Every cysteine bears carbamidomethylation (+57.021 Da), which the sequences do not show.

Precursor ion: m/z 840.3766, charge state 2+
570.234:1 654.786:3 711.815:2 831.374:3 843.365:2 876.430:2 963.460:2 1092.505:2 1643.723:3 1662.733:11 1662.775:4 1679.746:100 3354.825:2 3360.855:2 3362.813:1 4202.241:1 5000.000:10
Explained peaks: 876.430 [y7], 963.460 [y8 +S], 1092.505 [y9 +E], 654.786 [y11++ +SE], 711.815 [y12++ +N], 570.234 [b5-H2O], 831.374 [p-H2O++], 1679.746 [p]
Hits: {"WANSEESGTDKNWR": 0.90}
Modifications: none
Molecular formula: C71H102N22O26
Calculated mass: 1678.7336 Da
Error: +3.0 ppm
Explained intensity: 77%
Bond coverage: 5 of 13
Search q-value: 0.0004
Order not fixed by the main ion series: W1-A2, S4-E5, G8-R14

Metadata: The material is from Adineta vaga. The proteins underwent trypsin digestion. The mass spectrometer was timsTOF Pro.